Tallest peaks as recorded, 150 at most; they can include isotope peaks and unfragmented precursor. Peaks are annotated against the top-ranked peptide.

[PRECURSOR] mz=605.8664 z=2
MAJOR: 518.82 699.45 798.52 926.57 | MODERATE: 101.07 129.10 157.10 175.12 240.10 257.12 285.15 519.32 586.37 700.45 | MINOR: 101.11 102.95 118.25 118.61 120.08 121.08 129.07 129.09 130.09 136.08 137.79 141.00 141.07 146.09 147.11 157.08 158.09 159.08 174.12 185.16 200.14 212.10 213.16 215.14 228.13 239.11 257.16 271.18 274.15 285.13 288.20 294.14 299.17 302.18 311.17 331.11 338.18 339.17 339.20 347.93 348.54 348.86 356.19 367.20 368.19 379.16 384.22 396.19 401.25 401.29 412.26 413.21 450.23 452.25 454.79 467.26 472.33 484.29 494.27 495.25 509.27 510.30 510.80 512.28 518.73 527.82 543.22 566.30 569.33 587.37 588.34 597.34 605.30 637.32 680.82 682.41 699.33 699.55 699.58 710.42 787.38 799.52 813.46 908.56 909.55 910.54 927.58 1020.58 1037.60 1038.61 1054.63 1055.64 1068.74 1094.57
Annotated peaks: 175.12 [y1], 288.20 [y2], 401.29 [y3], 472.33 [y4], 586.37 [y5], 699.45 [y6], 798.52 [y7], 926.57 [y8], 1054.63 [y9], 527.82 [y9++], 157.10 [b2], 285.15 [b3], 413.21 [b4], 512.28 [b5], 158.09 [y1-NH3], 271.18 [y2-NH3], 569.33 [y5-NH3], 909.55 [y8-NH3], 1037.60 [y9-NH3], 396.19 [b4-NH3], 494.27 [b5-H2O], 495.25 [b5-NH3], 129.10 [a2], 257.16 [a3], 484.29 [a5], 185.16 [int(VL-CO)], 200.14 [int(VQ-CO)], 213.16 [int(VL)], 228.13 [int(VQ)], 257.12 [int(QQ)], 299.17 [int(LNA)], 356.19 [int(VQQ)], 101.07 [immonium Q], 587.37 [y5 isotope], 700.45 [y6 isotope], 799.52 [y7 isotope], 927.58 [y8 isotope], 1055.64 [y9 isotope]
Peptide candidates:
1. GVQQVLNALIR (prob. 0.99)
PTMs: none
Molecular formula: C53H95N17O15
Calculated monoisotopic mass: 1209.7194 Da
Precursor mass error: -0.9 ppm
Bond coverage: 9 of 10
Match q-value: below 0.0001
Source protein: Aminotransferase class I/classII large domain-containing protein (AXG93_4689s1670, A0A176WKI5)
Order not shown by the fragments: G1-V2

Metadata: Source species: Marchantia polymorpha. Conditions of this sample: run type: fraction series; material: thallus with rhizoids; pooled conditions: Tak-1, Tak-2, Mpfer-1, Mpmri-1; extract: strong cation exchange fractionation; fraction: SCX fraction 8. Digest: trypsin. Instrument used: Q Exactive Plus. Fragmentation used: HCD.